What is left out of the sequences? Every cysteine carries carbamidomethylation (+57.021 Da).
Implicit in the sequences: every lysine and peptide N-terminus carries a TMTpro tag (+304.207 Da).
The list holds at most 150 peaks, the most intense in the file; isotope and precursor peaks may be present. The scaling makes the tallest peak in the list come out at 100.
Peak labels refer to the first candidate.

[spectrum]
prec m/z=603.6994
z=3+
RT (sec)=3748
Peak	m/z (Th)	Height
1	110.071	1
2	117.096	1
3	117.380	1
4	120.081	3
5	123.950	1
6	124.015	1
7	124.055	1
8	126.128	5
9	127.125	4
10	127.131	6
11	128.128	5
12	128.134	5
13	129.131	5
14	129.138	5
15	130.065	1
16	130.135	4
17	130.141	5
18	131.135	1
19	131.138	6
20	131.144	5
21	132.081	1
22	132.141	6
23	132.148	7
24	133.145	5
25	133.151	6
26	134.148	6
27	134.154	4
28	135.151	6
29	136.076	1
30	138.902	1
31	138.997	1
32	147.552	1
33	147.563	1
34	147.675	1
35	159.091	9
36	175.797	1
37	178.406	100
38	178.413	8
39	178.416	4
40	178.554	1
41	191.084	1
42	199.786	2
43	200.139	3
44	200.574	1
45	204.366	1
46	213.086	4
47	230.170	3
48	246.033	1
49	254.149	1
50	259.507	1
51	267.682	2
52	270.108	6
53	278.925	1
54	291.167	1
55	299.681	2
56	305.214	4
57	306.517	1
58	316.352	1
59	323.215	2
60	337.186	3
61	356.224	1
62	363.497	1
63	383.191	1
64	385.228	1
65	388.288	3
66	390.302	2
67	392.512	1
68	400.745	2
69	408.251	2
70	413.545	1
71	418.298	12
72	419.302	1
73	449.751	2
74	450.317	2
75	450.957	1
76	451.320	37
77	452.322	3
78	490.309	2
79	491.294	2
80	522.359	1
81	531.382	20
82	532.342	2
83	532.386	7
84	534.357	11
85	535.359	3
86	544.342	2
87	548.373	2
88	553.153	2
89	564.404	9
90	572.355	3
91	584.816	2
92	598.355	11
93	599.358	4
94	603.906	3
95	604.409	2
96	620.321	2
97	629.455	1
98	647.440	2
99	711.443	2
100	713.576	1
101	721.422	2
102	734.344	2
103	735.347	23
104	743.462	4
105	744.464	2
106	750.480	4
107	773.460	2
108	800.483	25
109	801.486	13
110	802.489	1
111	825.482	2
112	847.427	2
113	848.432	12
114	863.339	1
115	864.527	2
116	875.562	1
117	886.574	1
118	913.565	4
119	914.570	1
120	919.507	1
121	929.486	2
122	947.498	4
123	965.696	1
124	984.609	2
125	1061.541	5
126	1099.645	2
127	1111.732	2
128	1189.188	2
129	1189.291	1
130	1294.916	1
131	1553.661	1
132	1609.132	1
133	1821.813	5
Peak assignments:
y_1 +K 451.320
y_2 +M(+15.99) 598.355
y_2^2+ 299.681
y_3 +I 711.443
y_3^2+ 356.224
y_4 +N 825.482
b_1 +I 418.298
b_2 +L 531.382
b_4 +PD 743.462
b_5 +G 800.483
b_6 +L 913.565
b_7 +A 984.609
y_2-CH4SO 534.357
y_2-CH4SO^2+ 267.682
y_2-NH3^2+ 291.167
y_3-CH4SO 647.440
a_1 390.302
internal PDG 270.108
internal LPDG 383.191
tag ion 305.214
tag reporter 126.128
tag reporter 127.125
tag reporter 127.131
tag reporter 128.128
tag reporter 128.134
tag reporter 129.131
tag reporter 129.138
tag reporter 130.135
tag reporter 130.141
tag reporter 131.135
tag reporter 131.138
tag reporter 131.144
tag reporter 132.141
tag reporter 132.148
tag reporter 133.145
tag reporter 133.151
tag reporter 134.148
tag reporter 134.154
tag reporter 135.151
b_1 isotope 419.302
y_1 isotope 452.322
b_2 isotope 532.386
y_2-CH4SO isotope 535.359
y_2 isotope 599.358
b_4 isotope 744.464
b_5 isotope 801.486
b_5 2nd isotope 802.489
b_6 isotope 914.570
Rank 1: ILPDGLANIM(+15.99)K - confident
Mods: oxidation on M10 | Chemical formula: C69[13C]14H143N15[15N]4O22S | Theoretical neutral mass: 1808.0727 Da | Mass error: +2.0 ppm | Backbone bonds with an ion: 9 of 10 | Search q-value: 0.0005 | From protein: Lysine-specific demethylase 6B (KDM6B, O15054) | Residues: 690-700 | Taxon: Homo sapiens

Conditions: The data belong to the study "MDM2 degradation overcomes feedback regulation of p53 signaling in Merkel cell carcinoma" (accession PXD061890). This sample is of Homo sapiens origin. Peptides were produced with trypsin as the protease. Peptides were fragmented with HCD and the spectra were recorded on Orbitrap Fusion Lumos.